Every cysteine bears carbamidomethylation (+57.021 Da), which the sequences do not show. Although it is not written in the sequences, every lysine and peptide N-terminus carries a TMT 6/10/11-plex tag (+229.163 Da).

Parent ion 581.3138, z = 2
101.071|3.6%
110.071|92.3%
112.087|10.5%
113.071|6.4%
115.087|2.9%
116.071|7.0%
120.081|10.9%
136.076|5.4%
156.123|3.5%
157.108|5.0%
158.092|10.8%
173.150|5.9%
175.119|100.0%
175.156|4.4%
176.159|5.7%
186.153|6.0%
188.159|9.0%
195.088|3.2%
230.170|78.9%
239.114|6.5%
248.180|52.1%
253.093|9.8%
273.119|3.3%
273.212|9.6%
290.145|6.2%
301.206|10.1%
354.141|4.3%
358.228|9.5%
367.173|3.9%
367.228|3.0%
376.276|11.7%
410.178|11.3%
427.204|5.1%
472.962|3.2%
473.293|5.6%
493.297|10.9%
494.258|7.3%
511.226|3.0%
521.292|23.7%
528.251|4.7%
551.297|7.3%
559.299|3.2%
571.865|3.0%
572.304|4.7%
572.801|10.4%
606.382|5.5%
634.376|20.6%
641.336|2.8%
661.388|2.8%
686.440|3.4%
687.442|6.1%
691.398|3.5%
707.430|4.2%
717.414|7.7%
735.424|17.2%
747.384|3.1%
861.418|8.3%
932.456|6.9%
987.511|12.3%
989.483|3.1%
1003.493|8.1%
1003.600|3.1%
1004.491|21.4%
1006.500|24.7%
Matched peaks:
- imm. H, 110.07
- imm. R-NH3, 112.09
- imm. Y, 136.08
- y1-H2O, 157.11
- y1-NH3, 158.09
- y1, 175.12
- tag ion, 230.17
- int(TH), 239.11
- int(HD), 253.09
- y2-NH3, 273.12
- a1, 273.21
- y2, 290.15
- b1, 301.21
- int(THD), 354.14
- b2, 358.23
- y3-NH3, 410.18
- y3, 427.20
- a3, 493.30
- b7++, 494.26
- y4-NH3, 511.23
- b3, 521.29
- y4, 528.25
- precursor-H2O++, 572.30
- precursor-NH3++, 572.80
- a4, 606.38
- b4, 634.38
- y5, 641.34
- a5, 707.43
- b5-H2O, 717.41
- b5, 735.42
- y7, 861.42
- b7, 987.51
Candidates:
1) AGYLTHDR | very strong
Precursor error: -0.9 ppm
Matched intensity: 68%
Bonds covered: 7 of 7
Protein match: Radixin (LOC100697050, A0A669C890)
Location: 144-151
Species: Oreochromis niloticus
Measured neutral mass: 1160.613 Da

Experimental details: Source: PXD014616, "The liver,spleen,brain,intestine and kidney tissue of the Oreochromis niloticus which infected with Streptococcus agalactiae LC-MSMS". The sample was sourced from Oreochromis niloticus niloticus. Recorded for this sample: fraction: 10. Digestion: trypsin. Fragment spectra were generated by HCD and measured on Q Exactive.